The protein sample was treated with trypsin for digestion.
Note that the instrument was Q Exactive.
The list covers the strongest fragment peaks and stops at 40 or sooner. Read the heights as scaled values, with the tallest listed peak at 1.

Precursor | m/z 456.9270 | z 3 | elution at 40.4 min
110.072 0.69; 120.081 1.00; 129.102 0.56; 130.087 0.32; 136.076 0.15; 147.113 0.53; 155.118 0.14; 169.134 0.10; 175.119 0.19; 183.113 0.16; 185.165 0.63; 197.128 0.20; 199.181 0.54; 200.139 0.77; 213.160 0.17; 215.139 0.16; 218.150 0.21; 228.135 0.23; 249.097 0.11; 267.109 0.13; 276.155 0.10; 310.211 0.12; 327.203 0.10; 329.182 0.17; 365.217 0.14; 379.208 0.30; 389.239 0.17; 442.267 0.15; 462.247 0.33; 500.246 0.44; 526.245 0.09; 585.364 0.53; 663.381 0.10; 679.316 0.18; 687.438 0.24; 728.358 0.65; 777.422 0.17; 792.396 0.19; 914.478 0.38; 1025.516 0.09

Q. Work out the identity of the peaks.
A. {"y1 +K": 147.113, "y2 +A": 218.150, "y3 +F": 365.217, "y3^2": 183.113, "y6 +ANI": 663.381, "y8 +HN": 914.478, "b2 +VL": 213.160, "b7": 777.422, "y1-H2O": 129.102, "y1-NH3": 130.087, "y2-H2O": 200.139, "y9-H2O": 1025.516, "a2": 185.165, "immonium H": 110.072, "immonium F": 120.081}

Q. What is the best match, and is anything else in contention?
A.
#1 VLIEHNANIFAK - near certain
Likely co-fragmented peptide: VREDLDLM(+15.99)GFR, charge 3, m/z 456.23; its peaks: y1 175.119, y3 379.208, b4 500.246, y4 526.245, b6 728.358